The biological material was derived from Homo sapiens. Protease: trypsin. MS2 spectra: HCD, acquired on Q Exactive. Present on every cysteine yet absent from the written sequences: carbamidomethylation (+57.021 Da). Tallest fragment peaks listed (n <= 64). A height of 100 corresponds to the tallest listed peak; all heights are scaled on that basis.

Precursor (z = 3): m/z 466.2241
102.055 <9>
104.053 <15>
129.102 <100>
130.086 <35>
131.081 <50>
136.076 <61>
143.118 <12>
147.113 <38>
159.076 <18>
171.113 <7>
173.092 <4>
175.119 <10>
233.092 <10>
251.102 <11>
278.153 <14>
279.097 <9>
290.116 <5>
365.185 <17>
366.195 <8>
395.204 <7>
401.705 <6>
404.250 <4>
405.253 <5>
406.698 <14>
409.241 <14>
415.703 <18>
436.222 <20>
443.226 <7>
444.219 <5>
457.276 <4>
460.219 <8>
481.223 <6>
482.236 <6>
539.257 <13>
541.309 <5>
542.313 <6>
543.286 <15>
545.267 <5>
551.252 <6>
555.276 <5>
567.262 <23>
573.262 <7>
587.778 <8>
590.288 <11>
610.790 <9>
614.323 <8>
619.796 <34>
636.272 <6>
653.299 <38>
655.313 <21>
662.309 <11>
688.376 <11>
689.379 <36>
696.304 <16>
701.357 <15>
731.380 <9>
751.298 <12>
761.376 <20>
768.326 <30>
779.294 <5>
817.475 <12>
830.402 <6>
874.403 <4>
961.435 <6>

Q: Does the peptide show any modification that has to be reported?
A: Nope.

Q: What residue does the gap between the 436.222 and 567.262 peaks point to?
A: Observed difference: 131.040. Matching residue: methionine (M). Residue mass: 131.040.

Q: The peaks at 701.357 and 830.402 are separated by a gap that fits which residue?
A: They sit 129.045 apart, and that matches glutamate (E) (residue mass 129.043).

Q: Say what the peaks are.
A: 147.11: y1; 278.15: y2; 365.19: y3; 436.22: y4; 567.26: y5; 696.30: y6; 555.28: y9++; 619.80: y10++; 655.31: y11++; 159.08: b2; 444.22: b4; 573.26: b5; 701.36: b6; 830.40: b7; 415.70: b7++; 961.44: b8; 481.22: b8++; 129.10: y1-H2O; 130.09: y1-NH3; 610.79: y10-H2O++; 406.70: b7-H2O++; 551.25: b10-H2O++; 131.08: a2; 545.27: a5; 460.22: parent-H2O+++; 290.12: internal-MAS; 543.29: internal-EREK; 102.06: Imm-E; 104.05: Imm-M

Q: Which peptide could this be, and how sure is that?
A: SAEREKEMASMK
ID confidence: almost certain, 99%

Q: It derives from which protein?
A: Myosin-7 (MYH7, P12883), residues 842 to 853.